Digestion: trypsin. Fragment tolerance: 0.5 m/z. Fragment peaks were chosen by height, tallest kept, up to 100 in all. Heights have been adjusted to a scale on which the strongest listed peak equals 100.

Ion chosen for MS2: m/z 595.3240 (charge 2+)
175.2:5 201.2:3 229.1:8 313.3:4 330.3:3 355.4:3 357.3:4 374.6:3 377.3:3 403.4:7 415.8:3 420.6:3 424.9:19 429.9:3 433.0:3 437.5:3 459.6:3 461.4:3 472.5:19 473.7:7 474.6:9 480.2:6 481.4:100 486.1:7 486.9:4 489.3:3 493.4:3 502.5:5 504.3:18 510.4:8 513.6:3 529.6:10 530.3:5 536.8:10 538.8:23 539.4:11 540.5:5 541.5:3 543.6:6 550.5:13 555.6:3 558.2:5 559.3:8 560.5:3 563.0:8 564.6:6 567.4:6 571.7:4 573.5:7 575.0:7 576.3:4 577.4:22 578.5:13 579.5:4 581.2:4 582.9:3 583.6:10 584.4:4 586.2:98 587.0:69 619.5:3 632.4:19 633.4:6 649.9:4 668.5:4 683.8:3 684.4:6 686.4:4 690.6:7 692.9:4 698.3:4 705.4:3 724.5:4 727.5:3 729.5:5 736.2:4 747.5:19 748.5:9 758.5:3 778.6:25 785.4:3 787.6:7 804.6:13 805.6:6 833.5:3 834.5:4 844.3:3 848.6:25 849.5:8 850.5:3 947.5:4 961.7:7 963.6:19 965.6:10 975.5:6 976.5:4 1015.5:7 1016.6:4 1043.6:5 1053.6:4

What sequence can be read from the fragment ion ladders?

At charge 2+, a precursor m/z of 595.3240 gives a neutral mass of 1188.633 Da.

The y series goes from the C-terminus, and its starting value is water plus a proton (19.018):
y1 175.2: +156.2 = R
y3 403.4: +228.2 = a gap (could be D + L/I, or E + V, or M + P, or N + N, in either order)
y4 504.3: +100.9 = T
y5 632.4: +128.1 = K/Q
y6 747.5: +115.1 = D
y7 848.6: +101.1 = T
y8 961.7: +113.1 = L/I
MH+ minus the last y ion: 227.9 = a gap (could be D + L/I, or E + V, or M + P, or N + N, in either order)

The b series is read from the N-terminus and starts from a proton (1.007):
b2 229.1: +228.1 = a gap (could be D + L/I, or E + V, or M + P, or N + N, in either order)
b ion 558.2: +329.1 = unidentified residues
b ion 686.4: +128.2 = K/Q
b ion 787.6: +101.2 = T
b ion 1015.5: +227.9 = a gap (could be D + L/I, or E + V, or M + P, or N + N, in either order)
What remains between the final b ion and the whole peptide (MH+, less water)? 156.1 = R

Sequence with mass gaps: [228.1 Da]LTD(K/Q)T[227.9 Da]R. I and L are not distinguished.

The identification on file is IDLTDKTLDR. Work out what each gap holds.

The gap of 228.1 is ID, calculated 228.111.
The gap of 227.9 is LD, calculated 228.111.
The peptide's calculated mass is 1188.635 Da.

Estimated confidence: 99%
Fragment ions:
175.2 → y1+
403.4 → y3+
504.3 → y4+
632.4 → y5+
747.5 → y6+
848.6 → y7+
424.9 → y7++
961.7 → y8+
481.4 → y8++
538.8 → y9++
229.1 → b2+
558.2 → b5+
686.4 → b6+
787.6 → b7+
1015.5 → b9+
729.5 → y6-H2O+
472.5 → y8-H2O++
668.5 → b6-H2O+
201.2 → a2+
586.2 → p-H2O++
633.4 → y5+ isotope
748.5 → y6+ isotope
849.5 → y7+ isotope
1016.6 → b9+ isotope